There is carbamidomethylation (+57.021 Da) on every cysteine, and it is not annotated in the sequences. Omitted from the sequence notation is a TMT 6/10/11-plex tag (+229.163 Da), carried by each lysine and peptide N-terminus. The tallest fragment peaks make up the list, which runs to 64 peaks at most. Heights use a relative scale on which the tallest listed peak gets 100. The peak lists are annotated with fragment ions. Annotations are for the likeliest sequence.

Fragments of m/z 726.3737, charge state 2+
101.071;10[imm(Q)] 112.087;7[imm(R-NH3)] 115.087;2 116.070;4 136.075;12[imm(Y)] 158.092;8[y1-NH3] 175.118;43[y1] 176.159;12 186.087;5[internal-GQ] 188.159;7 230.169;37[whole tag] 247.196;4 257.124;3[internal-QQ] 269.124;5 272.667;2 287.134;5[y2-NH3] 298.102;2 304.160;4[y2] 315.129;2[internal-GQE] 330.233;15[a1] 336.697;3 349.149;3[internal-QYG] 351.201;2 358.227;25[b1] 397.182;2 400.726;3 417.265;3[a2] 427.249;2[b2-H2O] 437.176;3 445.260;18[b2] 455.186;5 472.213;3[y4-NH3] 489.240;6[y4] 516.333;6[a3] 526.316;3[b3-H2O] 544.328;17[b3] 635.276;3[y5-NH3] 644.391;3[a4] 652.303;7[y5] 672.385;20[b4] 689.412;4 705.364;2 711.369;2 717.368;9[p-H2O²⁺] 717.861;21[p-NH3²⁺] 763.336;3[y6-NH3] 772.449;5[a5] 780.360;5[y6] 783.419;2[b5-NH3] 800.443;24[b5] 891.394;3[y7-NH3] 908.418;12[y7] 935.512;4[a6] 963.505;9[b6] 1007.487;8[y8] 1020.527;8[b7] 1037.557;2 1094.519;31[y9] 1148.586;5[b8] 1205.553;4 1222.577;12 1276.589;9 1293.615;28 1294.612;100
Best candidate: QSVQQYGQER - 99%
Molecular formula: C58[13C]4H99N18[15N]O21
Calculated monoisotopic mass: 1450.7367 Da
Backbone bonds with an ion: 9 of 9
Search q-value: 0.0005
Protein: VWFA domain-containing protein (NEMVEDRAFT_v1g207953, A7S7E3)
Taxon: Nematostella vectensis
Neutral mass: 1450.733 Da

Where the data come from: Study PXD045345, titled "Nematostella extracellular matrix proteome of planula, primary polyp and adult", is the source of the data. Organism of origin: Nematostella vectensis. Sample conditions: material: decellularized mesoglea (extracellular matrix). Digested with trypsin. Source instrument: Q Exactive.